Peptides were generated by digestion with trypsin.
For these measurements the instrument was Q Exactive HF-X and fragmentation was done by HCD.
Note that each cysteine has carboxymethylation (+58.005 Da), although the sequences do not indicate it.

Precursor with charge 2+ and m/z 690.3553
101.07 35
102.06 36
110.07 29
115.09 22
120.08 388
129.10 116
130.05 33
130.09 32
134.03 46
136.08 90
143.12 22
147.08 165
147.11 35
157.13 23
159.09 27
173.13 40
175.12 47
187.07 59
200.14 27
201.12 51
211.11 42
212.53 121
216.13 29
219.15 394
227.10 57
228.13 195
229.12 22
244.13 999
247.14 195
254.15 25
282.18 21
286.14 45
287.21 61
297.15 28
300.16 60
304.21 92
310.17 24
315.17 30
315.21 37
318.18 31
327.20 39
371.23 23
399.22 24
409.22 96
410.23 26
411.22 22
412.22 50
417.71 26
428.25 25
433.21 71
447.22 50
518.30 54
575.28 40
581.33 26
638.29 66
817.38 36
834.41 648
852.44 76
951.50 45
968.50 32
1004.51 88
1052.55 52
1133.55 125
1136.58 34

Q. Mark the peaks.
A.
- 175.12: y1 +R
- 409.22: y3 +FS
- 638.29: y5 +ND
- 834.41: y7 +PV
- 417.71: y7++
- 1004.51: y9 +GL
- 1133.55: y10 +E
- 247.14: b2 +FV
- 433.21: b4 +EG
- 817.38: y7-NH3
- 219.15: a2
- 286.14: internal-VEG
- 300.16: internal-EGL
- 399.22: internal-VEGL
- 102.06: imm(E)
- 120.08: imm(F)

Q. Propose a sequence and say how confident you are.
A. {"FVEGLPVNDFSR": 0.90}

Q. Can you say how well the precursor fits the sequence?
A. Theory gives m/z 690.3513; the error is then +5.7 ppm.

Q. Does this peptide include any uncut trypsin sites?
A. None were missed.

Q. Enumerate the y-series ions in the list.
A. y1, y3, y5, y7, y9 and y10.